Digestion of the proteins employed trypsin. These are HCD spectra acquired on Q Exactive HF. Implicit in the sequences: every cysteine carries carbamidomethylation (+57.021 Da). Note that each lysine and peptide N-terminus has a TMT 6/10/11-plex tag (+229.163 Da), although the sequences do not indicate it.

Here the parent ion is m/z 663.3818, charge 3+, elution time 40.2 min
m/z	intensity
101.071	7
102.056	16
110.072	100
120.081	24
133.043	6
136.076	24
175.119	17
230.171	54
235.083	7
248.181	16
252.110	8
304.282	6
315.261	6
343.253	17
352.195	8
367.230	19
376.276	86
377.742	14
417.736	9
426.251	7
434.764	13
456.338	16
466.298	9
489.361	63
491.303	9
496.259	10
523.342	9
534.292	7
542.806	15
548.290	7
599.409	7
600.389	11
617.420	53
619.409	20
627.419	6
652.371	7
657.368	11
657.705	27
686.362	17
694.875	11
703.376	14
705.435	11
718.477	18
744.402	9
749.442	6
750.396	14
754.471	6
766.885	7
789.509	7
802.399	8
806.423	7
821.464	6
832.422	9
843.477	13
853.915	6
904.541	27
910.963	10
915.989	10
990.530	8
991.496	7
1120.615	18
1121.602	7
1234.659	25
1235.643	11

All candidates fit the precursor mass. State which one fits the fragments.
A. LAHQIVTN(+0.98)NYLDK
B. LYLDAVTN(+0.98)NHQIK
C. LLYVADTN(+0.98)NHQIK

C
The b and y ions that match come to 3 for A, 14 for B and 18 for C.

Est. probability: 0.95
Fragment ions: 110.07 is immonium H | 376.28 is y1 | 489.36 is y2 | 230.17 is intact tag | 617.42 is y3 | 904.54 is b6 | 657.71 is prec-17^3+ | 1234.66 is b9 | 136.08 is immonium Y | 619.41 is b3 | 1120.62 is b8 | 718.48 is b4 | 686.36 is b10^2+ | 343.25 is b1 | 456.34 is b2 | 542.81 is y7^2+ | 377.74 is y4^2+ | 750.40 is b11^2+ | 434.76 is y5^2+ | 657.37 is prec-18^3+ | 600.39 is y3-17 | 252.11 is internal NH | 789.51 is b5 | 766.89 is y11^2+ | 599.41 is y3-18 | 534.29 is y7-17^2+ | 101.07 is immonium Q | 426.25 is y5-17^2+ | 315.26 is a1 | 754.47 is y4